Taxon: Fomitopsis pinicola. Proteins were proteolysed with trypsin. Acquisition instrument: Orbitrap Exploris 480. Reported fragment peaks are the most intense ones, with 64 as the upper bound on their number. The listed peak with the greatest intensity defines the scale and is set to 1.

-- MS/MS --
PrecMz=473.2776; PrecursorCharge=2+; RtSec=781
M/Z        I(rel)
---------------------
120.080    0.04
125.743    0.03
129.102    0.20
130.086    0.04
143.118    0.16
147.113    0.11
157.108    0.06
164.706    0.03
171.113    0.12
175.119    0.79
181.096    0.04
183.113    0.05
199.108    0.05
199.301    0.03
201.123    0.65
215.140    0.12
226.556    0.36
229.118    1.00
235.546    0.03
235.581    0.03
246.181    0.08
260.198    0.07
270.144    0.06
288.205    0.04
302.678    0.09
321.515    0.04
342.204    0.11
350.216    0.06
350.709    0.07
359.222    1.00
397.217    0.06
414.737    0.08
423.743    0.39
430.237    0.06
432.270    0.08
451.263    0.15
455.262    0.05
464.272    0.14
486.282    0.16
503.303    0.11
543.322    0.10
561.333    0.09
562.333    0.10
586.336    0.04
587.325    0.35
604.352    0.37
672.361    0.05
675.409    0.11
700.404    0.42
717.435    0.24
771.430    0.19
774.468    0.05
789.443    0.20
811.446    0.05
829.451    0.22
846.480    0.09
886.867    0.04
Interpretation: VELTATRR [0.99]
Mass error: +0.3 ppm
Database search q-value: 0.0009
Labelled peaks: y1 = 175.119; y3 = 432.270; y4 = 503.303; y5 = 604.352; y5++ = 302.678; y6 = 717.435; y6++ = 359.222; y7 = 846.480; y7++ = 423.743; b2 = 229.118; b3 = 342.204; b7 = 771.430; y1-H2O = 157.108; y4-NH3 = 486.282; y5-H2O = 586.336; y5-NH3 = 587.325; y6-NH3 = 700.404; y6-H2O++ = 350.216; y6-NH3++ = 350.709; y7-NH3 = 829.451; y7-H2O++ = 414.737; a2 = 201.123; p-H2O++ = 464.272; int LT = 215.140